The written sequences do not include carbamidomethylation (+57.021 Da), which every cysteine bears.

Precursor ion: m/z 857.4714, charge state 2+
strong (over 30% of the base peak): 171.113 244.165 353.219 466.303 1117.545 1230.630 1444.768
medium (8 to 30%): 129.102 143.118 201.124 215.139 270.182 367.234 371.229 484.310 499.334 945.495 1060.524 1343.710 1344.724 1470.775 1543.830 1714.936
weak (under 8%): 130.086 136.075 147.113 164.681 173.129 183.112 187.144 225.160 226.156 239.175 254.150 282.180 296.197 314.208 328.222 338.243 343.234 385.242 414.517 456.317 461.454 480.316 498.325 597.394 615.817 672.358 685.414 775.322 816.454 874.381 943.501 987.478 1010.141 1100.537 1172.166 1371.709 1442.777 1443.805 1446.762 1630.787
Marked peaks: 129.102 is y1-H2O, 130.086 is y1-NH3, 143.118 is a2, 147.113 is y1, 171.113 is b2, 173.129 is int VT-CO, 183.112 is int VT-H2O, 187.144 is int TL-CO, 201.124 is int VT, 215.139 is int TL, 226.156 is y2-H2O, 244.165 is y2, 270.182 is b3, 296.197 is int VTL-H2O, 314.208 is int VTL, 328.222 is int TLI, 343.234 is y3, 353.219 is b4-H2O, 371.229 is b4, 385.242 is int TLIG, 456.317 is a5, 466.303 is b5-H2O, 484.310 is b5, 499.334 is y4, 597.394 is b6, 615.817 is y10++, 672.358 is y11++, 685.414 is y5, 816.454 is y6, 945.495 is y7, 1060.524 is y8, 1117.545 is y9, 1230.630 is y10, 1343.710 is y11, 1344.724 is y11 iso1, 1371.709 is b12, 1442.777 is a13, 1444.768 is y12, 1470.775 is b13, 1543.830 is y13
Likeliest peptide: AVVTLIGDEMWRVPK (99%)
Molecular formula: C78H128N20O21S | Theoretical neutral mass: 1712.9284 Da | Explained intensity: 89% | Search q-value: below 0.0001 | Order taken from the database: A1-V2

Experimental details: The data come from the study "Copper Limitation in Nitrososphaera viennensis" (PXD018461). Taxon: Nitrososphaera viennensis EN76. Sample conditions: strain: EN76; material: cells; treatment: copper limitation (TETA chelator); time: 13 days; extract: TRIzol protein extract. Enzyme used for proteolysis: trypsin. Mass spectrometer used: Q Exactive Plus. The peak lists were processed by MaxQuant, which moves fragments of known charge to their 1+ m/z.